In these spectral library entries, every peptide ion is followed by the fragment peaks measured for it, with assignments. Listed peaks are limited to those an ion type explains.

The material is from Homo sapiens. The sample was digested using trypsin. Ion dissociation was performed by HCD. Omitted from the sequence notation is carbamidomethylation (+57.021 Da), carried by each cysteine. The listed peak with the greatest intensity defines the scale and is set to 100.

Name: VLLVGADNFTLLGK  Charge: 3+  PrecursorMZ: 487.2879
120.081	63	immonium F
129.066	5	internal GA
129.103	16	y1-H2O
130.087	3	y1-NH3
147.113	10	y1
157.097	3	internal VG
185.165	100	a2
186.124	10	y2-H2O
187.071	2	internal AD
187.109	3	y2-NH3
187.145	8	internal TL-CO
199.181	6	internal LL-CO
204.135	51	y2
213.160	73	b2
215.139	6	internal TL
227.176	6	internal LL
228.135	3	internal VGA
230.078	3	internal DN
244.092	2	internal GAD
270.181	3	internal LVG
299.208	2	y3-H2O
317.219	46	y3
326.244	35	b3
341.218	2	internal LVGA
343.162	5	internal VGAD
358.138	3	internal GADN
383.266	2	internal LLVG
397.319	7	a4
425.313	6	b4
430.303	42	y4
482.338	3	b5
531.351	61	y5
553.375	2	b6
668.407	2	b7
678.417	20	y6
765.426	2	b8-NH3
782.446	7	b8
792.466	6	y7
889.472	2	y8-H2O
1017.543	3	y10-H2O
1018.526	7	y10-NH3
1035.553	13	y10
Confidence: confident

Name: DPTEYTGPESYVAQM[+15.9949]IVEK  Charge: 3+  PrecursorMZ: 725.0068
101.071	11	immonium Q
102.055	11	immonium E
104.053	5	immonium M
129.102	22	y1-H2O
130.086	14	y1-NH3
136.076	100	immonium Y
147.112	32	y1
171.113	4	internal VA
185.092	6	a2
189.087	5	internal ES-CO
200.103	4	internal AQ
201.123	19	internal VE-CO
213.086	6	b2
217.082	5	internal ES
223.108	5	internal SY-CO
227.102	12	internal PE
229.119	11	internal VE
251.101	4	internal SY
258.144	18	y2-H2O
265.118	4	internal YT
276.156	12	y2
286.140	6	a3
296.124	10	b3-H2O
314.135	5	b3
347.138	3	internal AQM[+15.9949]
375.223	16	y3
382.205	3	y6++
425.165	5	b4-H2O
443.177	10	b4
460.219	4	internal AQM[+15.9949]I
488.307	4	y4
606.241	14	b5
635.345	9	y5
648.317	15	y11-NH3++
707.288	14	b6
746.291	12	b7-H2O
763.402	19	y6
764.300	17	b7
770.440	22	y7-CH4SO
834.438	58	y7
869.506	12	y8-CH4SO
1059.430	25	b10-H2O
1077.431	19	b10
1222.477	5	b11-H2O
1240.489	6	b11
Confidence: confident

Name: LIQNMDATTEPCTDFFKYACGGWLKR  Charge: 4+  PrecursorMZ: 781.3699
218.095	3	internal NM-CO
227.174	15	b2
230.094	7	internal PC-CO
242.148	4	internal IQ
243.108	16	internal QN
246.090	3	internal NM
258.090	4	internal PC
361.115	8	internal NMD
474.163	17	internal PCTD
555.775	8	y9++
600.313	6	b5
619.829	5	y10++
669.311	38	y16+++
693.356	7	y11++
716.415	21	y6
766.892	8	y12++
824.400	8	y13++
874.927	22	y14++
876.442	30	y7
947.481	37	y8
954.943	19	y15++
1003.468	100	y16++
1041.476	6	precursor+++
1110.548	62	y9
1118.518	19	y18++
1169.028	9	y19++
1238.639	29	y10
1532.761	8	y12
Confidence: confident

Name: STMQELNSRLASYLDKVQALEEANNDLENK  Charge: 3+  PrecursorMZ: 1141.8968
101.071	10	immonium Q
104.053	14	immonium M
129.102	77	y1-H2O
130.086	15	y1-NH3
136.076	16	immonium Y
147.113	27	y1
189.086	11	b2
228.133	11	internal LN
244.129	35	y2-NH3
260.105	15	internal MQ
261.155	73	y2
299.171	6	internal VQA
302.116	11	b3-H2O
372.188	24	y3-H2O
390.197	23	y3
503.281	42	y4
577.228	18	b5
618.307	18	y5
650.816	5	b12-H2O++
651.313	11	b12-NH3++
732.350	23	y6
846.398	30	y7
857.932	24	y15++
858.432	31	y15++ isotope
915.442	11	y16++
917.432	40	y8
959.986	25	b17-H2O++
960.488	37	b17-NH3++
968.989	70	b17++
969.492	100	b17++ isotope
1024.005	6	b18-H2O++
1024.498	14	b18-NH3++
1029.455	10	y9-NH3
1033.030	45	b18++
1033.525	62	b18++ isotope
1046.480	44	y9
1068.548	30	b19++
1125.083	21	b20++
1135.881	19	precursor-H2O+++
1136.212	71	precursor-NH3+++
1175.515	65	y10
1189.601	25	b21++
1231.602	50	b11
1254.127	20	b22++
1288.601	52	y11
1318.636	23	b12
1359.635	58	y12
1461.205	23	b26++
1470.674	27	y13-NH3
1487.698	47	y13
1488.699	50	y13 isotope
1586.778	25	y14
1594.787	32	b14
1709.810	32	b15
1710.810	37	b15 isotope
1837.887	6	b16
Confidence: confident